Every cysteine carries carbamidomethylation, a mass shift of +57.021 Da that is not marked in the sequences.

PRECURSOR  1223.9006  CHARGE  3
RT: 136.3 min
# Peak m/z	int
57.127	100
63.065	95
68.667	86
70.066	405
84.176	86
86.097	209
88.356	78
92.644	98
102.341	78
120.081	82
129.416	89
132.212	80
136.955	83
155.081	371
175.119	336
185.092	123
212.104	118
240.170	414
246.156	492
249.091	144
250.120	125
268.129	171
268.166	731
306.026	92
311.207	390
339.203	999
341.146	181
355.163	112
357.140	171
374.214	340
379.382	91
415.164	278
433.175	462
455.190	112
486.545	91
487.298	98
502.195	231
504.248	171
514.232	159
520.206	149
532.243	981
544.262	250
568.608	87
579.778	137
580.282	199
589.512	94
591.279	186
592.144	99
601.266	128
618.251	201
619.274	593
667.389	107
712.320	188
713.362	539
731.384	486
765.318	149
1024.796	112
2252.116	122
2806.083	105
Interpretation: NPENYFSDIEQAAFSPSTM(+15.99)VPGIAPSGDPM(+15.99)LQAR, probability 90%
Modified residues: oxidation on M19 and oxidation on M30 | Chemical formula: C159H241N41O55S2 | Error: +1.0 ppm | Explained intensity: 56% | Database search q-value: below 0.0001 | From protein: Catalase (CNAG_05256, J9VJW0) | Protein's organism: Cryptococcus neoformans
Identified fragments: {"70.07": "P immonium", "86.10": "L/I immonium", "120.08": "F immonium", "175.12": "y1", "212.10": "b2", "246.16": "y2", "268.17": "int. PGI", "339.20": "int. PGIA", "341.15": "b3", "357.14": "int. PSGD", "374.21": "y3", "433.18": "int. PSTM(+15.99)", "455.19": "b4", "487.30": "y4", "532.24": "int. PSTM(+15.99)V", "544.26": "y10²⁺", "579.78": "y11²⁺", "618.25": "b5", "667.39": "y6-CH4SO", "713.36": "y14²⁺", "731.38": "y6", "765.32": "b6"}

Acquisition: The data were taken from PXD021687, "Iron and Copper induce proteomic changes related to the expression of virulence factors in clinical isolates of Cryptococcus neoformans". Biological source: Cryptococcus neoformans VNI. Sample conditions: strain: clinical isolate 2807 (VNI); material: cytoplasmic protein extract of yeast cells; medium: minimal medium. Proteolysis was carried out with trypsin. The mass spectrometer was Q Exactive HF.